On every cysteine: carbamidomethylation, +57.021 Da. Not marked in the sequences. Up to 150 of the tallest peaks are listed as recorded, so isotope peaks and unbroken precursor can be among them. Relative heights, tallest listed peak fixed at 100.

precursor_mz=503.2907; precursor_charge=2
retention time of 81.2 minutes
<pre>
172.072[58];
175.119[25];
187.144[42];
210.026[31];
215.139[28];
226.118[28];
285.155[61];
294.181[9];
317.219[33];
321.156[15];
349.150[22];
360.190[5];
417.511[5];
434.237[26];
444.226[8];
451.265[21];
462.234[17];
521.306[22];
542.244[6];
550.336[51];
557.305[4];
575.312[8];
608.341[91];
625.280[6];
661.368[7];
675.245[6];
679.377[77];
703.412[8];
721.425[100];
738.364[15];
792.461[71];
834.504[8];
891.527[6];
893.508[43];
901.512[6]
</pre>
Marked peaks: 317.219 y3, 521.306 y5, 608.341 y6, 721.425 y7, 834.504 y8, 891.527 y9, 172.072 b2, 285.155 b3, 703.412 y7-H2O, 349.150 int. SGFG
Proposed sequence: NGLISGFGLK (almost certain, 99%)
Mods: none
Molecular formula: C46H76N12O13
Calculated monoisotopic mass: 1004.5655 Da
Error: +1.4 ppm
Backbone bonds with an ion: 6 of 9
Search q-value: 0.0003
From protein: trypsin (LOC106605721, A0ABM3EUG9)
Position in protein: 231-240
Stretches of unproven order: G6-F7, G8-K10

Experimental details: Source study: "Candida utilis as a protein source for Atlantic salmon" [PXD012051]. Source species: Salmo salar. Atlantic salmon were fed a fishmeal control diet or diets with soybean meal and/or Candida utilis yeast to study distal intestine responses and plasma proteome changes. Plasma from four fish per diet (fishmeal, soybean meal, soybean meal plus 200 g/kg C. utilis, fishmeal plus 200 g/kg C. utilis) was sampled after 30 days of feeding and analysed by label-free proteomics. Sample conditions: material: blood plasma. The sample was digested using trypsin. The instrument in this experiment was Q Exactive.